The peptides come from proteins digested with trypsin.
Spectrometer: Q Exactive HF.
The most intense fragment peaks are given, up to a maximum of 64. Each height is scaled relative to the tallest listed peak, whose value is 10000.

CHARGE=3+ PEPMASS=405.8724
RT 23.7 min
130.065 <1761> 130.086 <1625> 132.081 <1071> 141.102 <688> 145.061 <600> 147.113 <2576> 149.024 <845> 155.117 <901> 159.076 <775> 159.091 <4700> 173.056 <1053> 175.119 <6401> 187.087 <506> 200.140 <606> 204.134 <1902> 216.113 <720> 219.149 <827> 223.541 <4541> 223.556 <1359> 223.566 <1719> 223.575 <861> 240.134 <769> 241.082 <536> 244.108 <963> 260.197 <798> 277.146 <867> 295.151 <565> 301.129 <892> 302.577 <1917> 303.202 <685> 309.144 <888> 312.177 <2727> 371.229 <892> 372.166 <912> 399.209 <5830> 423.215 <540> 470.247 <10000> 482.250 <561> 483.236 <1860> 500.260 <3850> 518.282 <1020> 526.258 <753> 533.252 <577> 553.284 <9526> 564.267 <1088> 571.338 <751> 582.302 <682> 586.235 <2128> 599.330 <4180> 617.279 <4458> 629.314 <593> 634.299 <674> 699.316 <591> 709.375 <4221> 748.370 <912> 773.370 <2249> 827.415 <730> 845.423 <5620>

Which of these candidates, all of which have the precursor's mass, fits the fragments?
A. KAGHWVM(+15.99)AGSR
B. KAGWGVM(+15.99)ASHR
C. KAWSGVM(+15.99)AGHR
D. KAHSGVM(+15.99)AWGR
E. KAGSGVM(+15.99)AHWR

B: KAGWGVM(+15.99)ASHR.

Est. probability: 99%
Fragment matches: 159.076 -> int AS, 159.091 -> imm W, 175.119 -> y1, 200.140 -> b2, 216.113 -> int GW-CO, 240.134 -> b3-NH3, 244.108 -> int GW, 277.146 -> y5-CH4SO++, 295.151 -> y2-NH3, 301.129 -> int GWG, 309.144 -> y5++, 312.177 -> y2, 372.166 -> int AGWG, 399.209 -> y3, 470.247 -> y4, 482.250 -> b5-H2O, 483.236 -> b5-NH3, 500.260 -> b5, 553.284 -> y5-CH4SO, 571.338 -> a6, 582.302 -> b6-NH3, 599.330 -> b6, 617.279 -> y5, 709.375 -> y7-CH4SO, 773.370 -> y7